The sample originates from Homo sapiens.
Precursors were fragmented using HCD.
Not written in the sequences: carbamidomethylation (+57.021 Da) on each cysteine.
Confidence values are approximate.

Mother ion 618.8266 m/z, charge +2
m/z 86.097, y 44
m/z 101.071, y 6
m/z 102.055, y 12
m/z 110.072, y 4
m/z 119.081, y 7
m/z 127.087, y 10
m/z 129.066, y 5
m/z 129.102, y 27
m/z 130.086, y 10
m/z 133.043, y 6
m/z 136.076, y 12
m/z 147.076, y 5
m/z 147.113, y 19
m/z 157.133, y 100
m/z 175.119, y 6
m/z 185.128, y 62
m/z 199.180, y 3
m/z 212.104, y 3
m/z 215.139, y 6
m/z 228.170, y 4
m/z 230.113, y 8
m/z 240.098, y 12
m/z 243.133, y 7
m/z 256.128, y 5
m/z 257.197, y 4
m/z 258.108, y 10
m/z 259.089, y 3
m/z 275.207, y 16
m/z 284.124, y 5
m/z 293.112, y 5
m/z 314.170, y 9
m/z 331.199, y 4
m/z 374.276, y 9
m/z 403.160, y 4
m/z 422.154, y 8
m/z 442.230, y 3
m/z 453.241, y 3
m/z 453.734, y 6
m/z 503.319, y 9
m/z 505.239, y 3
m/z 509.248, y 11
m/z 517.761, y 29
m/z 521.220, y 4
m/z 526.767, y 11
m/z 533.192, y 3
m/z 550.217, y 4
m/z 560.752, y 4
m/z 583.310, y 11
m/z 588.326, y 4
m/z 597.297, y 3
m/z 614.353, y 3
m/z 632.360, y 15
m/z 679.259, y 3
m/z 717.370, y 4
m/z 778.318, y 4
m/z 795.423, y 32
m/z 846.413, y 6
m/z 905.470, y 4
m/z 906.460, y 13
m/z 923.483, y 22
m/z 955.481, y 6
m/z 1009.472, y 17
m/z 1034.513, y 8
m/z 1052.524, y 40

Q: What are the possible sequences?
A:
* ALEQYEEVKK 99%

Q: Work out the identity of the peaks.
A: [(86.097, "immonium L/I"), (101.071, "immonium Q"), (102.055, "immonium E"), (129.102, "y1-H2O"), (130.086, "y1-NH3"), (136.076, "immonium Y"), (147.113, "y1"), (157.133, "a2"), (185.128, "b2"), (215.139, "int LE-CO"), (228.170, "int VK"), (230.113, "int EQ-CO"), (240.098, "int EQ-H2O"), (243.133, "int LE"), (257.197, "y2-H2O"), (258.108, "int EQ"), (275.207, "y2"), (293.112, "int YE"), (314.170, "b3"), (374.276, "y3"), (422.154, "int YEE"), (442.230, "b4"), (453.241, "y7-H2O^2+"), (453.734, "y7-NH3^2+"), (503.319, "y4"), (517.761, "y8-H2O^2+"), (521.220, "int YEEV"), (526.767, "y8^2+"), (550.217, "int EQYE"), (583.310, "y9^2+"), (614.353, "y5-H2O"), (632.360, "y5"), (795.423, "y6"), (905.470, "y7-H2O"), (906.460, "y7-NH3"), (923.483, "y7"), (1034.513, "y8-H2O"), (1052.524, "y8")]

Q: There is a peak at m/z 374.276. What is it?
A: The ion y3 gives the peak at m/z 374.276; it corresponds to the last 3 residues (VKK), charge 1+.